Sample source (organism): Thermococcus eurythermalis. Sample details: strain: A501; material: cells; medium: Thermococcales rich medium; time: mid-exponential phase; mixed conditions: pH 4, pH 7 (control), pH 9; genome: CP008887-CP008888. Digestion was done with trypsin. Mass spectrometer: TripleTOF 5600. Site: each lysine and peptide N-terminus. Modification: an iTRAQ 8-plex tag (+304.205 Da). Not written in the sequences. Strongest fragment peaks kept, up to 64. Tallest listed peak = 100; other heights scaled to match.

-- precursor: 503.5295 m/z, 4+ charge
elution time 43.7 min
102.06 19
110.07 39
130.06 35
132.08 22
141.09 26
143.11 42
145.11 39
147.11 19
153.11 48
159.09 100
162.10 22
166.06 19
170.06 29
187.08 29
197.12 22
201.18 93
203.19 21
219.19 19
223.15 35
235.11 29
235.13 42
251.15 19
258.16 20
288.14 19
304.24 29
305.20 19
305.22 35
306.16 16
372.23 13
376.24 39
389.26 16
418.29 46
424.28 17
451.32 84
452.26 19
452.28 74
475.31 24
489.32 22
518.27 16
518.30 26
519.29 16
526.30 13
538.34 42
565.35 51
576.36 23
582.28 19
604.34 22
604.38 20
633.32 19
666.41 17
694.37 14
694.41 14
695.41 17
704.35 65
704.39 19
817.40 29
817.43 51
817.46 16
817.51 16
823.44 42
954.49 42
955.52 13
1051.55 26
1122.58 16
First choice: LGEWVAPHIADETLR
ID confidence: 0.99
Modifications: only the fixed ones | Chemical formula: C84[13C]7H143N24[15N]O26 | Theoretical neutral mass: 2010.0841 Da | Backbone bonds with an ion: 11 of 14 | From protein: Ferrous iron transport protein B (TEU_08880, A0A097QVD5) | Location: 324-338 | Organism: Thermococcus eurythermalis | Order not fixed by the main ion series: W4-V5, T13-R15
Identified fragments:
102.06 19 "immonium E"
110.07 39 "immonium H"
130.06 35 "?"
132.08 22 "?"
141.09 26 "?"
143.11 42 "?"
145.11 39 "?"
147.11 19 "?"
153.11 48 "?"
159.09 100 "immonium W"
162.10 22 "?"
166.06 19 "?"
170.06 29 "?"
187.08 29 "?"
197.12 22 "?"
201.18 93 "?"
203.19 21 "?"
219.19 19 "?"
223.15 35 "?"
235.11 29 "?"
235.13 42 "?"
251.15 19 "?"
258.16 20 "?"
288.14 19 "?"
304.24 29 "?"
305.20 19 "?"
305.22 35 "?"
306.16 16 "APH internal"
372.23 13 "y3-NH3"
376.24 39 "?"
389.26 16 "y3"
418.29 46 "b1"
424.28 17 "?"
451.32 84 "?"
452.26 19 "?"
452.28 74 "?"
475.31 24 "b2"
489.32 22 "?"
518.27 16 "?"
518.30 26 "y4"
519.29 16 "?"
526.30 13 "y9++"
538.34 42 "?"
565.35 51 "?"
576.36 23 "a3"
582.28 19 "?"
604.34 22 "?"
604.38 20 "b3"
633.32 19 "y5"
666.41 17 "?"
694.37 14 "?"
694.41 14 "?"
695.41 17 "?"
704.35 65 "y6"
704.39 19 "?"
817.40 29 "?"
817.43 51 "y7"
817.46 16 "?"
817.51 16 "?"
823.44 42 "?"
954.49 42 "y8"
955.52 13 "?"
1051.55 26 "y9"
1122.58 16 "y10"